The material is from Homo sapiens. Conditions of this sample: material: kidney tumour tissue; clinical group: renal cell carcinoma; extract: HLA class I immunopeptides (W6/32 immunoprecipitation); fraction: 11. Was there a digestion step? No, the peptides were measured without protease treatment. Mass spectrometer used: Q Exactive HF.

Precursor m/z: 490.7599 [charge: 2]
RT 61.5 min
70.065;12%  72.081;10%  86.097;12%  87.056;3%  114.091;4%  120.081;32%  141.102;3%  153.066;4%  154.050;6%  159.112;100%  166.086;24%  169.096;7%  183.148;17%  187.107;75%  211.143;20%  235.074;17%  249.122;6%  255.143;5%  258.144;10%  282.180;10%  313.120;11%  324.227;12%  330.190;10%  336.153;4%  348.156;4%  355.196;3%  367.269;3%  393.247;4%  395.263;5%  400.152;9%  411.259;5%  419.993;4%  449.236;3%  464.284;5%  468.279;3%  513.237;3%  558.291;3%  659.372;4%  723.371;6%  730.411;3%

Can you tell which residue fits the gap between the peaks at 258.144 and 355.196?
The gap amounts to 97.052; the matching residue is proline (P) at residue mass 97.053.

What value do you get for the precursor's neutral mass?
The neutral mass is 979.505 Da, from (m/z − 1.00728) × 2.

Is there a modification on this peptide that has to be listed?
Yes: oxidation on M8.

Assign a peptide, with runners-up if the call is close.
{"SVAPILSM(+15.99)F": "99%"}

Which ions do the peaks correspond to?
a2 (159.112), b2 (187.107), imm F (120.081), y1 (166.086), internal PI (211.143), internal SM(+15.99) (235.074), internal PI-CO (183.148), imm L/I (86.097), internal PIL (324.227), imm P (70.065), y2 (313.120), b3 (258.144), internal API (282.180), imm V (72.081), y3 (400.152), b2-H2O (169.096), y2-CH4SO (249.122), y6 (723.371), internal APIL (395.263), internal PILS (411.259), internal LSM(+15.99) (348.156), y3-CH4SO (336.153), y6-CH4SO (659.372), b5 (468.279), b4 (355.196), y7-CH4SO (730.411), y4-CH4SO (449.236), y4 (513.237), internal PILSM(+15.99) (558.291)